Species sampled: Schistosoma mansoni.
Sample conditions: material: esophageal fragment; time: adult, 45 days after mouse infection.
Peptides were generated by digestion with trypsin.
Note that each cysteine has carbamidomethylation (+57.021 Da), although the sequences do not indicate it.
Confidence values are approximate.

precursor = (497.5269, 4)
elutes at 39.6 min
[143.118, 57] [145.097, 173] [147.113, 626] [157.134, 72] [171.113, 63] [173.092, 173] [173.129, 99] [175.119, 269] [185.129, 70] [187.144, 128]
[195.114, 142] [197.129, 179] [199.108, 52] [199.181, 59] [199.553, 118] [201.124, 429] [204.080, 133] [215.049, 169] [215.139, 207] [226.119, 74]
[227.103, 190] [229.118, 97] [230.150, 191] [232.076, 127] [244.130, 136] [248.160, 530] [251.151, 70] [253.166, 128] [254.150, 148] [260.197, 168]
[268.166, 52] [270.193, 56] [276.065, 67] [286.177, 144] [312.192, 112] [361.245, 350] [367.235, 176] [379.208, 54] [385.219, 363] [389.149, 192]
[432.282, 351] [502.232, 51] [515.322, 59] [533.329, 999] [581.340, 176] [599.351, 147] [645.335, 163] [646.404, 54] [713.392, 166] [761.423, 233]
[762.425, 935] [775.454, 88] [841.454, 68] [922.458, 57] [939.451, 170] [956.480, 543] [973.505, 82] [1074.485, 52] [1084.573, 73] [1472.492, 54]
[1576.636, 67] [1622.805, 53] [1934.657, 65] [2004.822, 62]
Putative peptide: LRDLTNQDKQEITALTK, confident, 99%
Molecular formula: C84H147N25O30
Monoisotopic mass: 1986.0746 Da
Mass error: +2.0 ppm
Bonds covered: 13 of 16
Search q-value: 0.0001
Source protein: Dynactin subunit 1 (A0A3Q0KPL2)
Location: 486-502
Residues the ladder does not order: L1-R2, L4-T5, E11-I12
Annotated peaks:
- y1, 147.113
- y2, 248.160
- y3, 361.245
- y4, 432.282
- y5, 533.329
- y7, 775.454
- b2, 270.193
- b3, 385.219
- b5, 599.351
- b6, 713.392
- b7, 841.454
- b8, 956.480
- b9, 1084.573
- y2-H2O, 230.150
- y5-H2O, 515.322
- b2-NH3, 253.166
- b5-H2O, 581.340
- b8-NH3, 939.451
- TA-CO internal, 145.097
- AL-CO internal, 157.134
- TA internal, 173.092
- AL internal, 185.129
- LT-CO internal, 187.144
- LT-H2O internal, 197.129
- DL-CO internal, 201.124
- LT internal, 215.139
- DL internal, 229.118
- DK internal, 244.130
- ITA-H2O internal, 268.166
- ITA internal, 286.177